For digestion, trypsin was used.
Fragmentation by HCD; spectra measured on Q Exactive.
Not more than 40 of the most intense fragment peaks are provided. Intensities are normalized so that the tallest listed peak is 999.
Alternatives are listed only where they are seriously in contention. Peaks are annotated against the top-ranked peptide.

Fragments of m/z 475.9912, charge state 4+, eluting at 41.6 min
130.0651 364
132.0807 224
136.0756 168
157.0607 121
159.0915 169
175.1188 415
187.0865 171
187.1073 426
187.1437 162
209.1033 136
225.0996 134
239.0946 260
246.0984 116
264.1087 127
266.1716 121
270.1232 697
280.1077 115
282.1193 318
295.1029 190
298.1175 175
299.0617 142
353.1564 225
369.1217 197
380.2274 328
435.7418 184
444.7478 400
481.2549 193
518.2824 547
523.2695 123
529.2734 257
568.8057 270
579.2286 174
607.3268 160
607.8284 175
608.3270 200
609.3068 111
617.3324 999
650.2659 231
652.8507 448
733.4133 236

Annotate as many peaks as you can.
y1 +R at 175.1188; y4(2+) +SIR at 266.1716; y6(2+) +VQ(+0.98) at 380.2274; y7(2+) +Q(+0.98) at 444.7478; y8(2+) +F at 518.2824; y9(2+) +T at 568.8057; y10(2+) +P at 617.3324; y11(2+) +A at 652.8507; y12(3+) +H at 481.2549; y14(3+) +GS at 529.2734; y7-18(2+) at 435.7418; y10-18(2+) at 608.3270; b2-18 at 298.1175; b5-18 at 579.2286; b6-18 at 650.2659; internal-HA at 209.1033; internal-SH at 225.0996; internal-GSH-18 at 264.1087; internal-GSH at 282.1193; internal-GSHA at 353.1564; immonium W at 159.0915

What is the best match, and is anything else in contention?
EWGSHAPTFQ(+0.98)VQ(+0.98)SIRR
Posterior probability: 99%

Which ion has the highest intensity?
m/z 617.3324 represents y10(2+), namely the last 10 residues (PTFQVQSIRR), charge 2+.

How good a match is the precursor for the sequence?
Theoretical m/z = 475.9880, thus error = +6.8 ppm.

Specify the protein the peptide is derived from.
Beta-crystallin A4 (CRYBA4, P53673), residues 178 to 193.